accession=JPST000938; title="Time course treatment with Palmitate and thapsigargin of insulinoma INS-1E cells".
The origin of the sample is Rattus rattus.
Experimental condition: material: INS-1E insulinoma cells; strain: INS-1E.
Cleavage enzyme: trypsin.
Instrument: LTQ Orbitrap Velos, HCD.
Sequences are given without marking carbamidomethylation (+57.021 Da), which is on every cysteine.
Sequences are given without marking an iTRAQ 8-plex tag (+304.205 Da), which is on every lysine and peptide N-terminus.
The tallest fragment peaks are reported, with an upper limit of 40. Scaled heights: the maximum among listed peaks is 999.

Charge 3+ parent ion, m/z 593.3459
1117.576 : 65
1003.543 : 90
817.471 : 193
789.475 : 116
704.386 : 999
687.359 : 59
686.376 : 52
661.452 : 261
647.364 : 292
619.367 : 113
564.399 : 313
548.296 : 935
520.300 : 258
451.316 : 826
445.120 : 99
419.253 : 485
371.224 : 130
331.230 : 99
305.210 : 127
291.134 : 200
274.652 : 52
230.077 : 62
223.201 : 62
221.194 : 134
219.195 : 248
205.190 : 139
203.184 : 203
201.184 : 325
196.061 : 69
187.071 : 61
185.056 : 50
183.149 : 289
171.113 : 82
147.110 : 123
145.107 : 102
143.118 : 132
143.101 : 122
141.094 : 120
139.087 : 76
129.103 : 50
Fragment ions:
451.316 → y1 +K
564.399 → y2 +L
661.452 → y3 +P
331.230 → y3²⁺
419.253 → b1 +N
548.296 → b2 +E
647.364 → b3 +V
704.386 → b4 +G
817.471 → b5 +L
1117.576 → b8 +ADN
686.376 → b4-H2O
687.359 → b4-NH3
520.300 → a2
619.367 → a3
789.475 → a5
143.118 → internal GL-CO
171.113 → internal GL
187.071 → internal AD
230.077 → internal DN
305.210 → intact tag
Peptide: NEVGLADNPLK
Confidence in the match: 99%
Molecular formula: C64[13C]14H132N20[15N]2O24 | Theoretical neutral mass: 1777.0195 Da | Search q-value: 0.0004 | Protein: DnaJ homolog subfamily C member 17 (Dnajc17, D3ZSC8) | Residues: 233-243 | Precursor neutral mass: 1777.016 Da | Order not shown by the fragments: A6-N8